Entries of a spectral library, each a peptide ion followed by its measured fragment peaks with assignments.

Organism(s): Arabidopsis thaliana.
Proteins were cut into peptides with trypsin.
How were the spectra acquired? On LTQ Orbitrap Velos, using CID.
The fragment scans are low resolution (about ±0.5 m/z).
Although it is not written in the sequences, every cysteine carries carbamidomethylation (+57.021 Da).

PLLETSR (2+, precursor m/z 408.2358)
129.09 4
183.16 25 a2
211.11 25 b2
235.19 7
263.14 4
288.24 4
293.55 5
294.27 3
308.69 3
324.37 6 b3
328.35 4
337.38 4
342.41 3
343.36 4
350.51 5
351.55 3
354.49 3
355.42 4
359.45 12
360.41 4
361.24 4
362.24 7
363.33 16 y3
364.46 6 y3 iso1
365.43 5
367.43 4
368.61 6
369.36 4
370.48 4
371.50 5
372.36 4
373.37 7
375.52 4
376.45 6
377.45 9
378.36 7
379.30 9
380.40 11
381.46 4
453.37 4 b4
456.14 3
474.40 5 y4-H2O
478.25 3
487.46 10
488.46 7
489.49 4
492.33 30 y4
497.20 6
498.09 3
500.47 7
501.55 7
504.47 3
540.46 11
553.36 13
579.44 4
587.45 9 y5-H2O
588.43 3
603.51 5
605.39 100 y5
606.42 8 y5 iso1
616.55 3
617.42 5
686.45 5
718.51 16 y6
Est. probability: 0.95